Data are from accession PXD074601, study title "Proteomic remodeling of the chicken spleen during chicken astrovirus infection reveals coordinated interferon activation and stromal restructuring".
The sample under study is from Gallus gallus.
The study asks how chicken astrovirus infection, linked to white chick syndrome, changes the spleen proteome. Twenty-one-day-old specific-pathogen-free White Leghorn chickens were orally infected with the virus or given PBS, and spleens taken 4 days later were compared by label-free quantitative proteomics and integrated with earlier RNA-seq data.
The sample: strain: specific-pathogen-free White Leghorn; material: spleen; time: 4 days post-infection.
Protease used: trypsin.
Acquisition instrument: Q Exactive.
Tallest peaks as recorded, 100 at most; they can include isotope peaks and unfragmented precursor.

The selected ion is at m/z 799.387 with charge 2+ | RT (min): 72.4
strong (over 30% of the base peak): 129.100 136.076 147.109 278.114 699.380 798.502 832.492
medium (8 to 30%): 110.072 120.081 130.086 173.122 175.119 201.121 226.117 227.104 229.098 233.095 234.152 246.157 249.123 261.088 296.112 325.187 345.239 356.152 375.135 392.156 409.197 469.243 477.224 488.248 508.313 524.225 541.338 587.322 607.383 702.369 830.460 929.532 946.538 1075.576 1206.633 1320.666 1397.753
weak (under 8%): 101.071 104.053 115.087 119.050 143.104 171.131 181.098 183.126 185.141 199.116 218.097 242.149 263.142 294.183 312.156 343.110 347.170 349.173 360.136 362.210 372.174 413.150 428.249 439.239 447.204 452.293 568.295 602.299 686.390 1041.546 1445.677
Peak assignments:
- y4, 508.313
- y5 +V, 607.383
- y7 +PQ, 832.492
- y8 +N, 946.538
- y9 +E, 1075.576
- y10 +M, 1206.633
- y11 +N, 1320.666
- b2 +YN, 278.114
- b3 +N, 392.156
- y1-NH3, 130.086
- b2-NH3, 261.088
- b3-NH3, 375.135
- int. PQV, 325.187
- int. NNM, 360.136
- int. VYV, 362.210
- int. PQVY, 488.248
- int. PQVYV, 587.322
- int. PQVYVV, 686.390
- Q immonium, 101.071
- M immonium, 104.053
- Y immonium, 136.076
Possible sequences:
1. YNNMENPQVYVVK (very high, 99%)
Calculated monoisotopic mass: 1596.7606 Da | Intensity explained: 39% | Bonds covered: 7 of 12